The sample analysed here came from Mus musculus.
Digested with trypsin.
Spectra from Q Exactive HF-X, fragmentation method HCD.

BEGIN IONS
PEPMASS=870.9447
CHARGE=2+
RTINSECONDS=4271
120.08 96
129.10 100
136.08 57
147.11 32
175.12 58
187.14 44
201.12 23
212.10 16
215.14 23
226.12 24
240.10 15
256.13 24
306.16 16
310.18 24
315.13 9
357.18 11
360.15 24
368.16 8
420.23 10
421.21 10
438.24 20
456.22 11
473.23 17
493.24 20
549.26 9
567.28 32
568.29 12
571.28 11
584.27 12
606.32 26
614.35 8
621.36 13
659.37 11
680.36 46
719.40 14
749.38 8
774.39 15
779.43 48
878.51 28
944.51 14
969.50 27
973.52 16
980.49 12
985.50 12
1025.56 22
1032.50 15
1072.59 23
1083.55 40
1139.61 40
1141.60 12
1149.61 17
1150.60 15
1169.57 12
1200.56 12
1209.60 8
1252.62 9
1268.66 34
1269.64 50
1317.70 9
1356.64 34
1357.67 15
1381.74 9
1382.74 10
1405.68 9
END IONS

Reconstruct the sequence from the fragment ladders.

Precursor neutral mass is 1739.875 Da (m/z 870.9447, charge state 2+).

y ions in order from the C-terminus, measured from water plus a proton (19.018):
y1 147.11: +128.09 = K
y2 310.18: +163.07 = Y
y3 438.24: +128.06 = Q
y4 567.28: +129.04 = E
y5 680.36: +113.08 = L/I
y6 779.43: +99.07 = V
y7 878.51: +99.08 = V
y8 1025.56: +147.05 = F
y9 1139.61: +114.05 = N
y10 1268.66: +129.05 = E
y11 1381.74: +113.08 = L/I
Spacing between the final y ion and MH+: 359.14 = residues not identified by this step

The b ladder begins at 1.007 (a proton) and is read from the N-terminus:
b ion 360.15: +359.14 = residues not identified by this step
b ion 473.23: +113.08 = L/I

Result: [359.14]LENFVVLEQYK, incomplete where a mass is shown. Read L as L or I.

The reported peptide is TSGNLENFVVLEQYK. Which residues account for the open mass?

The gap of 359.14 is TSGN, calculated 359.144.
Whole peptide: calculated 1739.873 Da, measured 1739.875.

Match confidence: 99%
Identified fragments: 147.11 is y1, 310.18 is y2, 438.24 is y3, 567.28 is y4, 680.36 is y5, 779.43 is y6, 878.51 is y7, 1025.56 is y8, 1139.61 is y9, 1268.66 is y10, 1381.74 is y11, 360.15 is b4, 473.23 is b5, 129.10 is y1-H2O, 420.23 is y3-H2O, 421.21 is y3-NH3, 549.26 is y4-H2O, 584.27 is b6-H2O, 357.18 is internal NLE, 120.08 is F immonium, 136.08 is Y immonium, 1382.74 is y11 iso1
Apparently also in the isolation window: VSSLSWNSYILSSGSR [z=2] - 175.12 is y1, 493.24 is y5, 606.32 is y6, 719.40 is y7, 969.50 is y9, 1083.55 is y10